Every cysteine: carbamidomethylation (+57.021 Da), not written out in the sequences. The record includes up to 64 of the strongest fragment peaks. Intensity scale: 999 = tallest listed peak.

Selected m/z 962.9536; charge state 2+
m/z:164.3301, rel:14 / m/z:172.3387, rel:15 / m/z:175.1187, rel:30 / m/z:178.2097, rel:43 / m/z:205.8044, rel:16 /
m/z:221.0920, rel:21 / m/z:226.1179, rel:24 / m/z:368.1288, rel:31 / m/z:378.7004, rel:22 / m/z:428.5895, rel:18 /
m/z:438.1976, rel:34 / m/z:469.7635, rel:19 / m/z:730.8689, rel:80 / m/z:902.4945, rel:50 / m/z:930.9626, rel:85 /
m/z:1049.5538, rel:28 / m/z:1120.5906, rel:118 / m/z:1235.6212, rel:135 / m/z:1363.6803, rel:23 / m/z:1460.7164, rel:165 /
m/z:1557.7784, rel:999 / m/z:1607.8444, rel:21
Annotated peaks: 175.1187 (y1), 221.0920 (b2), 226.1179 (internal-PQ), 368.1288 (b3), 438.1976 (internal-PPQD), 730.8689 (y12²⁺), 902.4945 (y7), 930.9626 (p-CH4SO²⁺), 1049.5538 (y8), 1120.5906 (y9), 1235.6212 (y10), 1363.6803 (y11), 1460.7164 (y12), 1557.7784 (y13)
Top hit: YGM[Oxidation]PPQDAFNSQWLVR (confident, 99%)
PTMs: oxidation on M3; Elemental formula: C87H125N23O25S; Intensity explained: 92%; Observed mass: 1923.893 Da; Order taken from the database: Y1-G2, N10-V15

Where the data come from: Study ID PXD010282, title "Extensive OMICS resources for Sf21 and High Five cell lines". The study covers Spodoptera frugiperda and Trichoplusia ni. Sample conditions: strain: High Five; material: cells; extract: tryptic peptides, high pH reversed-phase prefractionated; method: MaxQuant Andromeda peak list, HCD FTMS. Digestion protease: trypsin. The software merged each recognised isotope cluster into one peak at charge 1.